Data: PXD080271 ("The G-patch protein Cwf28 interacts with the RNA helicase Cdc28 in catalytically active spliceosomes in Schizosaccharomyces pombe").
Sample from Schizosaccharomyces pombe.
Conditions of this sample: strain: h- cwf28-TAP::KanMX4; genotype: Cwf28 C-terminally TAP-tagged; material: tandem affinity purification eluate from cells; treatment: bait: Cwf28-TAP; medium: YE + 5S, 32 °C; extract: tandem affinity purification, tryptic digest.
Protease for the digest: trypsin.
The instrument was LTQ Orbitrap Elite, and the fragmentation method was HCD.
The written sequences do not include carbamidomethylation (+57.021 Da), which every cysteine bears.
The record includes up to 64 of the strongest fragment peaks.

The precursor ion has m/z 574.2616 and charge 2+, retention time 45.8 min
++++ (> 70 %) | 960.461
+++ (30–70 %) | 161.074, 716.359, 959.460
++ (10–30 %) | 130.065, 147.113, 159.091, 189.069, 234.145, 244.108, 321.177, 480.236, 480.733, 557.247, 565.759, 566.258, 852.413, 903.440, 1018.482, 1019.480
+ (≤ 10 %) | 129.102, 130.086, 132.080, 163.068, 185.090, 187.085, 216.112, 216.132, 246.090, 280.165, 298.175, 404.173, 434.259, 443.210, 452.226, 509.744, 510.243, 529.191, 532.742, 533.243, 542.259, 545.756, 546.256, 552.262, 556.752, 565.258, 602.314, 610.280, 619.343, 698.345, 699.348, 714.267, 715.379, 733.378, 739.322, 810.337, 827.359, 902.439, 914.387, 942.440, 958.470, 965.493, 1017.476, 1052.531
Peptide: GMGWN[-17.0265]GQLSSK 0.60; or GMGWNGQ[-17.0265]LSSK 0.10
The fragments leave the site open.
Neutral mass: 1146.509 Da
Assignments, taking the likeliest candidate:
- 129.102: y1-H2O
- 130.086: y1-NH3
- 147.113: y1
- 159.091: imm. W
- 161.074: a2
- 189.069: b2
- 216.112: internal GW-CO
- 216.132: y2-H2O
- 234.145: y2
- 244.108: internal GW
- 246.090: b3
- 321.177: y3
- 434.259: y4
- 443.210: y8-NH3^2+
- 480.236: y9^2+
- 529.191: b5
- 545.756: y10^2+
- 565.258: p-H2O^2+
- 565.759: p-NH3^2+
- 566.258: p-NH3^2+ iso1
- 602.314: y6-NH3
- 619.343: y6
- 698.345: y7-H2O
- 714.267: b7
- 716.359: y7
- 810.337: b8-NH3
- 827.359: b8
- 902.439: y8
- 914.387: b9
- 942.440: y9-NH3
- 959.460: y9